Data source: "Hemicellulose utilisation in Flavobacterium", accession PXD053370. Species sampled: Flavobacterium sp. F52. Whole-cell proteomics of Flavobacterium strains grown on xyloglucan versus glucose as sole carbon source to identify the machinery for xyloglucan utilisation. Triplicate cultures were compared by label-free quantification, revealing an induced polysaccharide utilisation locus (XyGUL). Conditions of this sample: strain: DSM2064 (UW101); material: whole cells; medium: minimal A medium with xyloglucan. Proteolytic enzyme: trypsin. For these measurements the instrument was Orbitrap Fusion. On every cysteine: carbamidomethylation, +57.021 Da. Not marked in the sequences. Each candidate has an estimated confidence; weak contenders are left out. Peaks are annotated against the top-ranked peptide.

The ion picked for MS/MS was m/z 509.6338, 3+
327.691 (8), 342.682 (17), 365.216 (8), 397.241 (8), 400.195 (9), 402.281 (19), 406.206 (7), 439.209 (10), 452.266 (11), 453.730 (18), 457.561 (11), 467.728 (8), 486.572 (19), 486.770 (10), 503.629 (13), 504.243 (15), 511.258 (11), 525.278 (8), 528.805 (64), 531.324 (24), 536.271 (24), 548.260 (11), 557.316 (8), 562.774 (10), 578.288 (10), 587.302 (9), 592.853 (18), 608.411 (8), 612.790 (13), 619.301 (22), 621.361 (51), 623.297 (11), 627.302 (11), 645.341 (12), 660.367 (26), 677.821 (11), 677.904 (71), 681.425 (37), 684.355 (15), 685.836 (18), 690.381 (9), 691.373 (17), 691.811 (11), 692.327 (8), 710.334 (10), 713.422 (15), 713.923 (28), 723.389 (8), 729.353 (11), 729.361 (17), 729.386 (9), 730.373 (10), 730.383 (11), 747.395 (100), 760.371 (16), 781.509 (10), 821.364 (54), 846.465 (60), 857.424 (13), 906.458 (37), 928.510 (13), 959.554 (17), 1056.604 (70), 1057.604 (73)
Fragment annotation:
402.281  y3
531.324  y4
660.367  y5
747.395  y6
846.465  y7
959.554  y8
1056.604  y9
528.805  y9++
592.853  y10++
621.361  y11++
677.904  y12++
713.422  y13++
681.425  b7
729.386  y6-H2O
730.373  y6-NH3
503.629  precursor-H2O+++
397.241  int PLVS
1057.604  y9 isotope
Suggested sequence: TAIGKPLVSEEVRK
ID confidence: 0.75
Also possible: TALGKPLVSEEVRK - 0.25
Observed mass: 1525.880 Da